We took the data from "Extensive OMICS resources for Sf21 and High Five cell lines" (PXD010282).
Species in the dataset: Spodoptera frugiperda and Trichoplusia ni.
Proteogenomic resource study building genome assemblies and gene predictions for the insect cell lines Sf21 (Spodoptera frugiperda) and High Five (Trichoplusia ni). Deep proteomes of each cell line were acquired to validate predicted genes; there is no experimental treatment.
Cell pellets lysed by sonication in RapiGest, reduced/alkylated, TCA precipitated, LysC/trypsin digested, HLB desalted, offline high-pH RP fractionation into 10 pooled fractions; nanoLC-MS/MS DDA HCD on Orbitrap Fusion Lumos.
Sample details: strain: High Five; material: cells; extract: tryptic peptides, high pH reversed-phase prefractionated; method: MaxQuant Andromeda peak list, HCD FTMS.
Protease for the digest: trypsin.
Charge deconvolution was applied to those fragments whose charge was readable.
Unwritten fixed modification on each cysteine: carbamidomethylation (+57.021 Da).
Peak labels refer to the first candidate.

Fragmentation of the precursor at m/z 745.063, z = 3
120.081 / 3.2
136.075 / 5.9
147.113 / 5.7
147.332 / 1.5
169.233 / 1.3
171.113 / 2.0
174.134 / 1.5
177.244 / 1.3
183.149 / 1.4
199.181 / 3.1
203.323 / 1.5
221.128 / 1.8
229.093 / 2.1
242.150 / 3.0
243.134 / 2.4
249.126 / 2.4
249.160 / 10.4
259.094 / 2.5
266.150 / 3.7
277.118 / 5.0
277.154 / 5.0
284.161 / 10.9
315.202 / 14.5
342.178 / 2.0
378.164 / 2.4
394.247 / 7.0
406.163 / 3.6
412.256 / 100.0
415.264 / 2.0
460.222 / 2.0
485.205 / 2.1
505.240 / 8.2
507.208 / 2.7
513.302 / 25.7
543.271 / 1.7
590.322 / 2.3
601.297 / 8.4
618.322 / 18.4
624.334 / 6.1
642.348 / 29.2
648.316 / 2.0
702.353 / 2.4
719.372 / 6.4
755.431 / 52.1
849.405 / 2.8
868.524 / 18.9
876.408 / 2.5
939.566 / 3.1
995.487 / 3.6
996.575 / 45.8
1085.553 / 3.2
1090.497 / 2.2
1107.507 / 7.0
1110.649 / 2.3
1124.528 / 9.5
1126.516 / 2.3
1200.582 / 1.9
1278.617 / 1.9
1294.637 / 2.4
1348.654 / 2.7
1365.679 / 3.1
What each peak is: 120.081 imm. F, 136.075 imm. Y, 147.113 y1, 171.113 internal-LG, 221.128 internal-TF-CO, 229.093 internal-NN, 242.150 internal-LGA, 243.134 internal-EL, 249.126 internal-TF, 249.160 a2, 259.094 internal-EE, 266.150 internal-PPA, 277.118 internal-FE, 277.154 b2, 315.202 y3, 342.178 internal-NNI, 378.164 internal-TFE, 394.247 y4-H2O, 406.163 internal-FEE, 412.256 y4, 505.240 b4, 507.208 internal-TFEE, 513.302 y5, 601.297 b5-NH3, 618.322 b5, 624.334 y6-H2O, 642.348 y6, 702.353 b6-NH3, 719.372 b6, 755.431 y7, 849.405 b7-NH3, 868.524 y8, 939.566 y9, 995.487 b8, 996.575 y10, 1107.507 b9-NH3, 1124.528 b9, 1294.637 b11, 1348.654 b12-NH3, 1365.679 b12
Matches: {"LYNNITFEELGALLETPPAK": 0.99}
Mods: none; Elemental formula: C103H161N23O32; Explained intensity: 90%; Bond coverage: 15 of 19; Order taken from the database: L1-Y2, F7-E8, P18-A19